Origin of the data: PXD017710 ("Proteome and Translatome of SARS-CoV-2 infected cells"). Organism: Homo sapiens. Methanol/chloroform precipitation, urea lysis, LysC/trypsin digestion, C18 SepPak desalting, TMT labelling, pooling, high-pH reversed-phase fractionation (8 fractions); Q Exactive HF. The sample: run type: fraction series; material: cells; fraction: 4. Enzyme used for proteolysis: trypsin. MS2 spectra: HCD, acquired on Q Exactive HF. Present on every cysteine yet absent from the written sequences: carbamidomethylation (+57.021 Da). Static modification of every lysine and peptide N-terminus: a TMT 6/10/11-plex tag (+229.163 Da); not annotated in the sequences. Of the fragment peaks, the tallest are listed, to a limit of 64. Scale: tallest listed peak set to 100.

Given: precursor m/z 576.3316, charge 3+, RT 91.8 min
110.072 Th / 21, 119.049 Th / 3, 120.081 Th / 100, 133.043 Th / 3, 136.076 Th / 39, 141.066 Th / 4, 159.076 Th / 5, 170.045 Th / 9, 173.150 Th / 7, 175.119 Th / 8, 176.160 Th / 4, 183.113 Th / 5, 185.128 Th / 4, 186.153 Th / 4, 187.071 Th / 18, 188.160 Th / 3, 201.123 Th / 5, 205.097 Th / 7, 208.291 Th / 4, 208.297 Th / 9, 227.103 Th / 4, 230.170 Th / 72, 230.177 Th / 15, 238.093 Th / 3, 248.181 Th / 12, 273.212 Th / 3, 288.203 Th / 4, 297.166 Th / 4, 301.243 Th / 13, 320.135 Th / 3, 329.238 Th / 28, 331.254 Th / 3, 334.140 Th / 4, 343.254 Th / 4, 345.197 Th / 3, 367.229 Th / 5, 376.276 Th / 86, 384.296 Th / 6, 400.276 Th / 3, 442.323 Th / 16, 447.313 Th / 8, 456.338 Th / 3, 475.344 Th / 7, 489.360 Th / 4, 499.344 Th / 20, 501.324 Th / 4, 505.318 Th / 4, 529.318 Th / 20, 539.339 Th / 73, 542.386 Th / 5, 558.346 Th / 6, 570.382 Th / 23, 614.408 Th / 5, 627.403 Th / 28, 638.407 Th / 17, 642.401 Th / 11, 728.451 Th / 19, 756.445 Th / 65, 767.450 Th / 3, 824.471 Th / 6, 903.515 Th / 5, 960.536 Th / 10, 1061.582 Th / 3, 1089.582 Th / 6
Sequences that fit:
* VIGAGEFGEVYK | firm
Formula: C75[13C]8H129N15[15N]2O22; Precursor mass error: +1.3 ppm; Matched intensity: 74%; Bonds covered: 11 of 11; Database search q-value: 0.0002; Measured neutral mass: 1725.973 Da
What each peak is: 120.081 immonium F | 136.076 immonium Y | 159.076 internal GE-CO | 187.071 internal GE | 205.097 internal FG | 230.170 cleaved tag | 301.243 a1 | 329.238 b1 | 334.140 internal GEF | 376.276 y1 | 442.323 b2 | 499.344 b3 | 539.339 y2 | 542.386 a4 | 570.382 b4 | 627.403 b5 | 638.407 y3 | 728.451 a6 | 756.445 b6 | 767.450 y4 | 824.471 y5 | 903.515 b7 | 960.536 b8 | 1061.582 a9 | 1089.582 b9